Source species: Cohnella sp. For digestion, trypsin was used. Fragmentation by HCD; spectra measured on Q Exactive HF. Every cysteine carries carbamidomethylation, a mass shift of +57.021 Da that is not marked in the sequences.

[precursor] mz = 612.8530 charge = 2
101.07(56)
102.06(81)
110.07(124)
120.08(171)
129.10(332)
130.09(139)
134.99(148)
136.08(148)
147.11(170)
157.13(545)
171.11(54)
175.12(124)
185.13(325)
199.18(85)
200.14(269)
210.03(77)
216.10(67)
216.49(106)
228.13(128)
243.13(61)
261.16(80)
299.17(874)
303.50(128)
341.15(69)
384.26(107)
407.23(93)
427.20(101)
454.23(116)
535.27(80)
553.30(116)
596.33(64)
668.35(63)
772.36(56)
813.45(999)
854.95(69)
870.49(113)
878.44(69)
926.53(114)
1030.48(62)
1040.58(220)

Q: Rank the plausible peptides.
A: AINIPNELVNK
Confidence in the match: confident, 99%
Not ruled out: nothing close

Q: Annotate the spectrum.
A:
102.06 → Imm-E
129.10 → y1-H2O
130.09 → y1-NH3
147.11 → y1
157.13 → a2
185.13 → b2
200.14 → internal IN-CO
228.13 → internal IN
243.13 → internal EL
261.16 → y2
299.17 → b3
341.15 → internal PNE
407.23 → y7++
454.23 → internal IPNE
553.30 → internal PNELV
813.45 → y7
926.53 → y8
1040.58 → y9

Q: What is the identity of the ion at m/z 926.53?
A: The signal at m/z 926.53 is annotated y8: the last 8 residues (IPNELVNK), charge 1+.

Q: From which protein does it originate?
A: Succinate--CoA ligase [ADP-forming] subunit beta (sucC, A0ABT6THP0, Cohnella hashimotonis), residues 166 to 176.